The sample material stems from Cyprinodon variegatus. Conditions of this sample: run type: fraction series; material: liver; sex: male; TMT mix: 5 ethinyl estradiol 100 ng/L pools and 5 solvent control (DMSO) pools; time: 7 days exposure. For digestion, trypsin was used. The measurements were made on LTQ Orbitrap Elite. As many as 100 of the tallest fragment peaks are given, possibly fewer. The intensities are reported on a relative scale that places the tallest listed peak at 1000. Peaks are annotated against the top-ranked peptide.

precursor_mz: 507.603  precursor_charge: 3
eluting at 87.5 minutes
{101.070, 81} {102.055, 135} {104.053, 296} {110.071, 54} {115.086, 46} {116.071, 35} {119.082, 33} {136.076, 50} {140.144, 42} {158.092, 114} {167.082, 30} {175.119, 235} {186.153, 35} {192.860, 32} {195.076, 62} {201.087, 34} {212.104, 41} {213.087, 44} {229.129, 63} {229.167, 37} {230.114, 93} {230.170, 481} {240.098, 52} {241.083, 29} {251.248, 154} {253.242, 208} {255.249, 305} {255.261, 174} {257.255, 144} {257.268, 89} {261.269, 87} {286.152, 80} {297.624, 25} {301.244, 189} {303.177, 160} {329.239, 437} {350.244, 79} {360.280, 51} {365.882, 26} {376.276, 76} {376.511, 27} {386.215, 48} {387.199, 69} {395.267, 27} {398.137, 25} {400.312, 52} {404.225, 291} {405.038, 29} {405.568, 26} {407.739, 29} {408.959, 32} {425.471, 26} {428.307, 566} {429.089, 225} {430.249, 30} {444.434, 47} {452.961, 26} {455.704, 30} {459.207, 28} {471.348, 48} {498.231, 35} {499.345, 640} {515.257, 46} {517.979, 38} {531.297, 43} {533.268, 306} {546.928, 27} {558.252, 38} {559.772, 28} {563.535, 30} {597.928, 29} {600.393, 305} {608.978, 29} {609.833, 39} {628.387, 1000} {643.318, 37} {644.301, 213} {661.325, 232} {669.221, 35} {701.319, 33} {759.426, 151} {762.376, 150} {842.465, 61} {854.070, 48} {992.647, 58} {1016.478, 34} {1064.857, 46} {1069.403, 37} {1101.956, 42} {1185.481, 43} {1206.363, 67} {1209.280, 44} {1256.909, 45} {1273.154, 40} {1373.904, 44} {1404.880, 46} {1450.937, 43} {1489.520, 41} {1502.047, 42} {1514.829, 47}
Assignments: 175.119: y1, 303.177: y3, 404.225: y4, 533.268: y5, 661.325: y6, 762.376: y7, 329.239: b1, 428.307: b2, 499.345: b3, 628.387: b4, 759.426: b5, 158.092: y1-NH3, 229.129: y2-NH3, 286.152: y3-NH3, 386.215: y4-H2O, 387.199: y4-NH3, 515.257: y5-H2O, 643.318: y6-H2O, 644.301: y6-NH3, 842.465: b6-H2O, 301.244: a1, 400.312: a2, 471.348: a3, 600.393: a4, 201.087: int. AE, 212.104: int. TQ-H2O, 230.114: int. TQ, 101.070: Q immonium, 102.055: E immonium, 104.053: M immonium, 230.170: whole tag
First choice: (tmt)-VVAEMTQETGAR
Reliability: almost certain, 99%
Monoisotopic mass: 1519.7867 Da
Intensity explained: 64%
Backbone bonds with an ion: 10 of 11
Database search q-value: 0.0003
Protein match: Vigilin (A0A3Q2GMX5)
Neutral mass: 1519.787 Da